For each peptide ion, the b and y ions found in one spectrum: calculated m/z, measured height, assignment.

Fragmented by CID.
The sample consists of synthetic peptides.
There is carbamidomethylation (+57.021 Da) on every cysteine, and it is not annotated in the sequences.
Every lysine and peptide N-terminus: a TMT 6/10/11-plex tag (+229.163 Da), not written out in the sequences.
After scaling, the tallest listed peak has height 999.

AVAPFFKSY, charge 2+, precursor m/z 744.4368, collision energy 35
301.207/300 [b1+] 400.276/500 [b2+] 471.313/509 [b3+] 509.284/30 [y6++]
568.366/10 [b4+] 610.384/360 [b7++] 626.371/100 [y3+] 653.900/270 [b8++]
715.434/60 [b5+] 773.440/110 [y4+] 862.502/60 [b6+] 920.508/60 [y5+]
1017.561/999 [y6+] 1088.598/480 [y7+] 1187.666/240 [y8+]

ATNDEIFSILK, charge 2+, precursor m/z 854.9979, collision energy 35
301.207/90 [b1+] 376.276/450 [y1+] 402.255/70 [b2+] 489.360/350 [y2+]
516.298/100 [b3+] 539.839/320 [y7++] 602.444/160 [y3+] 631.325/999 [b4+]
689.476/250 [y4+] 760.367/370 [b5+] 836.544/420 [y5+] 873.452/260 [b6+]
949.628/180 [y6+] 1020.520/210 [b7+] 1078.671/829 [y7+] 1107.552/140 [b8+]
1193.698/120 [y8+] 1220.636/160 [b9+] 1307.741/100 [y9+] 1333.720/440 [b10+]
1408.788/200 [y10+]

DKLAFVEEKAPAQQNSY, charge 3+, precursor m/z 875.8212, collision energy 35
345.197/20 [b1+] 408.273/20 [b3++] 443.792/20 [b4++] 511.215/10 [y4+]
517.326/80 [b5++] 566.860/40 [b6++] 631.381/40 [b7++] 639.273/20 [y5+]
695.903/50 [b8++] 702.455/20 [b2+] 807.363/170 [y7+] 815.539/270 [b3+]
874.532/80 [b9++] 878.400/50 [y8+] 886.576/30 [b4+] 910.050/999 [b10++]
958.577/20 [b11++] 994.095/110 [b12++] 1033.645/20 [b5+] 1058.125/160 [b13++]
1122.154/160 [b14++] 1132.713/30 [b6+] 1141.133/60 [y16++] 1179.175/20 [b15++]
1235.658/60 [y9+] 1261.756/20 [b7+] 1364.701/20 [y10+] 1390.798/30 [b8+]
1493.743/10 [y11+]

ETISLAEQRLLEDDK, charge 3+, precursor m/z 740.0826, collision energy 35
359.213/90 [b1+] 376.276/420 [y1+] 460.260/60 [b2+] 491.303/390 [y2+]
559.324/10 [y7++] 573.345/80 [b3+] 606.330/190 [y3+] 623.354/609 [y8++]
629.354/170 [b9++] 660.377/110 [b4+] 685.896/40 [b10++] 687.875/30 [y9++]
723.393/30 [y10++] 742.438/30 [b11++] 773.461/120 [b5+] 779.936/30 [y11++]
806.959/270 [b12++] 823.452/140 [y12++] 844.498/190 [b6+] 848.456/130 [y5+]
864.472/999 [b13++] 879.994/90 [y13++] 921.986/889 [b14++] 930.517/350 [y14++]
961.540/120 [y6+] 973.540/400 [b7+] 1101.599/30 [b8+]

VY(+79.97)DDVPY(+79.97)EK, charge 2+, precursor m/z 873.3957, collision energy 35
329.239/30 [b1+] 376.276/140 [y1+] 505.318/60 [y2+] 572.268/50 [b2+]
687.295/340 [b3+] 748.348/50 [y3+] 802.322/969 [b4+] 845.401/999 [y4+]
901.391/739 [b5+] 944.469/659 [y5+] 998.443/20 [b6+] 1059.496/250 [y6+]
1174.523/50 [y7+] 1241.473/30 [b7+] 1370.516/80 [b8+] 1417.553/30 [y8+]

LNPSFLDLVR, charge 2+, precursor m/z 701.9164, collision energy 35
274.187/20 [y2+] 343.254/260 [b1+] 387.271/709 [y3+] 457.297/430 [b2+]
502.298/30 [y4+] 554.350/20 [b3+] 615.382/20 [y5+] 641.382/70 [b4+]
762.451/30 [y6+] 788.450/110 [b5+] 849.483/40 [y7+] 901.534/80 [b6+]
946.536/509 [y8+] 1016.561/999 [b7+] 1060.579/440 [y9+] 1129.646/130 [b8+]
1228.714/180 [b9+]

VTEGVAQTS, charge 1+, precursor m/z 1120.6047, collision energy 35
329.239/50 [b1+] 430.286/100 [b2+] 559.329/380 [b3+] 616.350/539 [b4+]
715.419/909 [b5+] 786.456/779 [b6+] 792.373/60 [y8+] 914.514/999 [b7+]
1015.562/799 [b8+]

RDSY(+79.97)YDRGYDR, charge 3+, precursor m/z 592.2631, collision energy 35
175.119/110 [y1+] 251.153/60 [b2++] 290.146/20 [y2+] 333.670/390 [y5++]
386.271/120 [b1+] 391.183/20 [y6++] 416.184/20 [b4++] 453.209/20 [y3+]
472.715/20 [y7++] 497.715/40 [b5++] 501.298/250 [b2+] 510.231/100 [y4+]
555.229/160 [b6++] 633.279/60 [b7++] 637.746/689 [y9++] 666.332/30 [y5+]
695.259/260 [y10++] 743.322/150 [b9++] 800.835/999 [b10++] 1109.450/90 [b6+]
1274.484/10 [y9+]

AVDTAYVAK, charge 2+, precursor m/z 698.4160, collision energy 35
301.207/170 [b1+] 376.276/320 [y1+] 400.276/160 [b2+] 441.268/10 [y6++]
447.313/380 [y2+] 515.303/959 [b3+] 546.381/230 [y3+] 548.316/20 [y8++]
616.350/170 [b4+] 687.387/310 [b5+] 709.445/260 [y4+] 780.482/170 [y5+]
850.451/310 [b6+] 881.529/999 [y6+] 949.519/250 [b7+] 996.556/240 [y7+]
1020.556/200 [b8+] 1095.625/170 [y8+]

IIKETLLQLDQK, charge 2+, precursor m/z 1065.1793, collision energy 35
343.254/30 [b1+] 376.276/60 [y1+] 456.338/30 [b2+] 487.298/160 [y6++]
504.334/589 [y2+] 578.889/20 [b6++] 619.361/90 [y3+] 635.431/20 [b7++]
699.460/30 [b8++] 732.445/90 [y4+] 756.002/10 [b9++] 813.596/240 [b3+]
837.514/80 [y10++] 860.504/150 [y5+] 877.545/10 [b11++] 894.056/220 [y11++]
942.639/170 [b4+] 973.588/150 [y6+] 1043.687/140 [b5+] 1086.672/60 [y7+]
1156.771/200 [b6+] 1187.720/180 [y8+] 1269.855/200 [b7+] 1316.762/100 [y9+]
1397.913/190 [b8+] 1510.997/110 [b9+] 1626.024/999 [b10+] 1674.020/70 [y10+]
1754.083/70 [b11+] 1787.104/70 [y11+]

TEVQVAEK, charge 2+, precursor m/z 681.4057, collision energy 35
331.218/180 [b1+] 376.276/719 [y1+] 460.260/939 [b2+] 505.318/410 [y2+]
516.300/20 [y7++] 559.329/599 [b3+] 576.355/999 [y3+] 675.424/280 [y4+]
687.387/450 [b4+] 786.456/879 [b5+] 803.482/619 [y5+] 857.493/420 [b6+]
902.551/729 [y6+] 986.536/519 [b7+] 1031.593/330 [y7+]